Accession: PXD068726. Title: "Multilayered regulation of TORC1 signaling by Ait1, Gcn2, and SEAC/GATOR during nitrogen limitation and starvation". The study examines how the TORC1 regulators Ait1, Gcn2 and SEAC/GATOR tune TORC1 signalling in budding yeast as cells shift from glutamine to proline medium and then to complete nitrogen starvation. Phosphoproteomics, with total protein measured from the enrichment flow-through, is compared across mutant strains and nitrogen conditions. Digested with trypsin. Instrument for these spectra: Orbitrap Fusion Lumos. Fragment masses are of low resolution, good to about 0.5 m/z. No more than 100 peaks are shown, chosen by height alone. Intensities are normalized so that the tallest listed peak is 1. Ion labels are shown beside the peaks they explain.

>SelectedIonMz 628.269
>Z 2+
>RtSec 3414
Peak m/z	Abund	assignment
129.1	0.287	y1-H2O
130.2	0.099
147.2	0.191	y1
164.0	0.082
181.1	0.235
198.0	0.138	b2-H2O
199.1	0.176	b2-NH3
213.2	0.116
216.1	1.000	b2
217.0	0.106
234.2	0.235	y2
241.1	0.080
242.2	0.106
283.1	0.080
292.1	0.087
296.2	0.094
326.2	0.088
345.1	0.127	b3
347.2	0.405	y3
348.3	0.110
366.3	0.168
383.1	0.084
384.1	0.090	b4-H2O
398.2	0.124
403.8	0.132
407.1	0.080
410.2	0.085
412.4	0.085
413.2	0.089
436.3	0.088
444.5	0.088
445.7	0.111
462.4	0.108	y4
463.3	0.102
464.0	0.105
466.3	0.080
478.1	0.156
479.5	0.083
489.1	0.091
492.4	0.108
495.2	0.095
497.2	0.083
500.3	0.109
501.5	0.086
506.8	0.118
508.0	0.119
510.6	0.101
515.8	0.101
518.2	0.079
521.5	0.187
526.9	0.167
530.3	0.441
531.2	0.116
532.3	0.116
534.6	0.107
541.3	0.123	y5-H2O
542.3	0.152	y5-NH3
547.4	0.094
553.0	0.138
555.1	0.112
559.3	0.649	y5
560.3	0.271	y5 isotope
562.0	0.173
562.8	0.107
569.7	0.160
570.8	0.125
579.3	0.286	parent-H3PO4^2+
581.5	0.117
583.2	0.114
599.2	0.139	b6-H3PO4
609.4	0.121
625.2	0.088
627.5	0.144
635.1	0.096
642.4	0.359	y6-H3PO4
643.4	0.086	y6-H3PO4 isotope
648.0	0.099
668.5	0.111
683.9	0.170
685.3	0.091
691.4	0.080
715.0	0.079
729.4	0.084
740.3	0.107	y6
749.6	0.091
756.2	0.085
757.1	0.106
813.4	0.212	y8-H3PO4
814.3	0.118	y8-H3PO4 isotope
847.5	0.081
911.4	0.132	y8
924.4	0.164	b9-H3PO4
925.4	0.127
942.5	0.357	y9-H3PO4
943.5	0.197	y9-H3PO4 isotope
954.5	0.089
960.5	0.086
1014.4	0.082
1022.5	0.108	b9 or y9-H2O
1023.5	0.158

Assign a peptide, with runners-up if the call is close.
SQEGNT(+79.97)PDLSK - very high

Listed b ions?
b2 and b3.